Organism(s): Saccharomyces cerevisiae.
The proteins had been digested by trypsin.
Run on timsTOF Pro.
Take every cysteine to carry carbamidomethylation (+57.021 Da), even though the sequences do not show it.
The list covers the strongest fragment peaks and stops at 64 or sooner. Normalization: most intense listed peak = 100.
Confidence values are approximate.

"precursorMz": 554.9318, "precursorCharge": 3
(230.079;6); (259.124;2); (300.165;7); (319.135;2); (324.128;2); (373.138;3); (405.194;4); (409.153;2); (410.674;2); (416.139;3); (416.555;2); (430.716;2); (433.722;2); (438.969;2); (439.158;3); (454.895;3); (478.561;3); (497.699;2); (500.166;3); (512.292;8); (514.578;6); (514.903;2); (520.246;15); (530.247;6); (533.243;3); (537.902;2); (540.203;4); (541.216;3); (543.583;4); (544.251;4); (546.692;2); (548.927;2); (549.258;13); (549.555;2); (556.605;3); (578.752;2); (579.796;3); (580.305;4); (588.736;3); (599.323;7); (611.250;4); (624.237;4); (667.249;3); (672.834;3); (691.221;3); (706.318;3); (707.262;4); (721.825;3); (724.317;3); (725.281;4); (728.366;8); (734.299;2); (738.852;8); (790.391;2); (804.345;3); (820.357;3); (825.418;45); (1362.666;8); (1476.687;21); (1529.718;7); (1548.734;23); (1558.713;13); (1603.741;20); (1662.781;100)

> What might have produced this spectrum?
1) NADDAHTIPESHLSR - very strong, 99%

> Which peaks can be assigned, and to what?
512.292 y4; 599.323 y5; 300.165 y5^2+; 728.366 y6; 825.418 y7; 1362.666 y12; 454.895 y12^3+; 1548.734 y14; 416.139 b4; 624.237 b6; 725.281 b7; 579.796 y10-H2O^2+; 672.834 y12-H2O^2+; 820.357 b8-H2O; 548.927 prec-H2O^3+; 549.258 prec-NH3^3+; 1662.781 prec; 324.128 int(DAH); 439.158 int(DDAH)